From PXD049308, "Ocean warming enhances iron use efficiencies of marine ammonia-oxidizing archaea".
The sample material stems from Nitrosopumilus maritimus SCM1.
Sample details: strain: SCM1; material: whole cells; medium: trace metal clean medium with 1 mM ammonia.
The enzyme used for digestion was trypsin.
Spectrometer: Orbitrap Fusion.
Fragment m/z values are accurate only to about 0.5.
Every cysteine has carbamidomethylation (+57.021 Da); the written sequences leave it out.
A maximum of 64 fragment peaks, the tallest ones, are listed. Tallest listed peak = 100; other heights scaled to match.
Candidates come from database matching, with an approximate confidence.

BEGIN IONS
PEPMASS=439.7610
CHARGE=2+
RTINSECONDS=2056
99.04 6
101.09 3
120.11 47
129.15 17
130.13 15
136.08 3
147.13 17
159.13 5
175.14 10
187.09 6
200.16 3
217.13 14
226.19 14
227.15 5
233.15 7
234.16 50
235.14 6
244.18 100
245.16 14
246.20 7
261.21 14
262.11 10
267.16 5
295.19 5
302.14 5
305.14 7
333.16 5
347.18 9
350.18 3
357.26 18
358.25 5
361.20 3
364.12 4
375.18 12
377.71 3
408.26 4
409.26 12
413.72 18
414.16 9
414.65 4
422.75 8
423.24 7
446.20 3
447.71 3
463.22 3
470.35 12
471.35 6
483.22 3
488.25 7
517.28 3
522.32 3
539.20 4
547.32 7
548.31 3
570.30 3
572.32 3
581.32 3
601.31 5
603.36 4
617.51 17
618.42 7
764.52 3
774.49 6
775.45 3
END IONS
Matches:
* NFFIIPK: 0.99
PTMs: none
Elemental formula: C45H67N9O9
Monoisotopic mass: 877.5062 Da
Precursor error: +1.4 ppm
Backbone bonds with an ion: 6 of 6
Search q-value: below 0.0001
Protein: Polysaccharide biosynthesis protein CapD (Nmar_0117, A9A156)
Species: Nitrosopumilus maritimus
Precursor neutral mass: 877.507 Da
Ion assignments: y1 = 147.13, y2 = 244.18, y3 = 357.26, y4 = 470.35, y5 = 617.51, y6 = 764.52, b2 = 262.11, b3 = 409.26, b4 = 522.32, y1-H2O = 129.15, y2-H2O = 226.19, a2 = 234.16, Imm-F = 120.11, y3 iso1 = 358.25